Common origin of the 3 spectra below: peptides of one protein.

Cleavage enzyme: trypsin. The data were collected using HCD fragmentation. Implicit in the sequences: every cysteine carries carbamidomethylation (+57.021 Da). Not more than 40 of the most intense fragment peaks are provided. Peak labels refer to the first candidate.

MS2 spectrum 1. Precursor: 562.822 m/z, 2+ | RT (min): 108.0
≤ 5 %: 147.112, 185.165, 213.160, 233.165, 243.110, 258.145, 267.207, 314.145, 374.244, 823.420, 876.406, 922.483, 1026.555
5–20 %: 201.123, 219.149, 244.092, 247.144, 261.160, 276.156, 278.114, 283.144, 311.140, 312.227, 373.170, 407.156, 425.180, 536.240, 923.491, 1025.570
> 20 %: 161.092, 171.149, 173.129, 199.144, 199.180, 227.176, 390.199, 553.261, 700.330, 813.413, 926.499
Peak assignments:
- 147.112: y1 +K
- 276.156: y2 +E
- 390.199: y3 +N
- 553.261: y4 +Y
- 700.330: y5 +F
- 813.413: y6 +L
- 926.499: y7 +I
- 1025.570: y8 +V
- 199.144: b2 +VV
- 312.227: b3 +I
- 258.145: y2-18
- 373.170: y3-17
- 536.240: y4-17
- 171.149: a2
- 185.165: int. VI-28
- 199.180: int. IL-28
- 213.160: int. VI
- 227.176: int. IL
- 233.165: int. LF-28
- 244.092: int. NE
- 261.160: int. LF
- 278.114: int. YN
- 283.144: int. FY-28
- 311.140: int. FY
- 374.244: int. ILF
- 407.156: int. YNE
- 425.180: int. FYN
Call: VVILFYNEK
Posterior probability: 0.99

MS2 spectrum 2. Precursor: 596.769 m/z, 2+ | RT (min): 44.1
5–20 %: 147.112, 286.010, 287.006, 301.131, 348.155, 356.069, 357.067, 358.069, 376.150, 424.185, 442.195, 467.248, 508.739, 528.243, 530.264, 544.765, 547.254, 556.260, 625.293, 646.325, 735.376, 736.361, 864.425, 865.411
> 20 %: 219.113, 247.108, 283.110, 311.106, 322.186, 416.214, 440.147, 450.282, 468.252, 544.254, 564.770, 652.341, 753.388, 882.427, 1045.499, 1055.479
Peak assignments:
- 147.112: y1 +K
- 450.282: y3 +FR
- 652.341: y5 +SD
- 753.388: y6 +T
- 882.427: y7 +E
- 1045.499: y8 +Y
- 311.106: b2 +M[+15.9949]Y
- 440.147: b3 +E
- 735.376: y6-18
- 736.361: y6-17
- 864.425: y7-18
- 865.411: y7-17
- 247.108: b2-64
- 376.150: b3-64
- 283.110: a2
- 564.770: prec-64^2
Call: M[+15.9949]YETSDFRK
Posterior probability: 0.99

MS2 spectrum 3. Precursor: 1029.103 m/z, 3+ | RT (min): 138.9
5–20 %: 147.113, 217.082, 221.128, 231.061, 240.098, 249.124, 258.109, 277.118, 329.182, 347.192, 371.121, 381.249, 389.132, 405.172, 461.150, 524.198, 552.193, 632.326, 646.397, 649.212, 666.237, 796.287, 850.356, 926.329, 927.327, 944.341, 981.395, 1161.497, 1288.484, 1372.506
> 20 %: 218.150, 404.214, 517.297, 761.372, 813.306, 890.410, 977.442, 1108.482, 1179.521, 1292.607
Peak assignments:
- 147.113: y1 +K
- 218.150: y2 +A
- 347.192: y3 +E
- 404.214: y4 +G
- 517.297: y5 +L
- 632.326: y6 +D
- 761.372: y7 +E
- 890.410: y8 +E
- 977.442: y9 +S
- 1108.482: y10 +M
- 1179.521: y11 +A
- 1292.607: y12 +I
- 231.061: b2 +DD
- 389.132: b4 +TG
- 552.193: b5 +Y
- 666.237: b6 +N
- 813.306: b7 +F
- 944.341: b8 +M
- 1288.484: b11 +SQE
- 329.182: y3-18
- 371.121: b4-18
- 649.212: b6-17
- 926.329: b8-18
- 927.327: b8-17
- 1372.506: b12-17
- 524.198: a5
- 217.082: int. DT
- 221.128: int. TF-28
- 240.098: int. QE-18
- 249.124: int. TF
- 258.109: int. QE
- 277.118: int. FE
- 461.150: int. SEED
Call: DDTGYNFMSQETFEQIAMSEEDLGEAK
Posterior probability: 0.99

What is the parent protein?
Elongation factor P (efp, Q6MKB4, Bdellovibrio bacteriovorus).

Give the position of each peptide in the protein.
MYETSDFRK (1-9), DDTGYNFMSQETFEQIAMSEEDLGEAK (76-102), VVILFYNEK (111-119).

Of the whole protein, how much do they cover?
Coverage: 45 of 188 residues, 24%.